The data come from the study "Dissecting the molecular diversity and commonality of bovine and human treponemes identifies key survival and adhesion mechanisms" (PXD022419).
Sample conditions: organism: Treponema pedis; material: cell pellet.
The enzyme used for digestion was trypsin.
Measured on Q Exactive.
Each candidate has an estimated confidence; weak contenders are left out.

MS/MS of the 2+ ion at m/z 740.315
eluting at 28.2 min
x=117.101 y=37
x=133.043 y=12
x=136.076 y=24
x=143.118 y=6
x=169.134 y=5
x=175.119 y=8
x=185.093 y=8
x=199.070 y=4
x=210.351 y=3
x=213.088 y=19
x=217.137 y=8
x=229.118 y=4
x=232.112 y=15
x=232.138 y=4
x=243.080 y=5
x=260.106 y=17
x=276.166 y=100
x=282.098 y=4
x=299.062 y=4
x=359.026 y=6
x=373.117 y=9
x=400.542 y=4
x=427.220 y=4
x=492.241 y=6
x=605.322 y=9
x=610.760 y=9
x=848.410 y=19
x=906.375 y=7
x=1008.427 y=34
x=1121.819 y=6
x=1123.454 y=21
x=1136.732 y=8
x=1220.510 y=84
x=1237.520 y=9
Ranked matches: {"VC[Carbamidomethyl]PDC[Carbamidomethyl]GGELTDTR": "secure"}
Mods: carbamidomethylation on C2 and carbamidomethylation on C5
Molecular formula: C57H94N18O24S2
Theoretical neutral mass: 1478.6130 Da
Intensity explained: 71%
Bond coverage: 8 of 12
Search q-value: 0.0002
Protein match: Glycine--tRNA ligase (glyS, S5ZYR0)
Observed mass: 1478.615 Da
Annotated peaks:
175.119	y1
276.166	y2
492.241	y4
605.322	y5
848.410	y8
1008.427	y9
1123.454	y10
1220.510	y11
610.760	y11++
260.106	b2
232.112	a2
185.093	internal PD-CO
213.088	internal PD
373.117	internal C[Carbamidomethyl]PD
133.043	Imm-C(cam)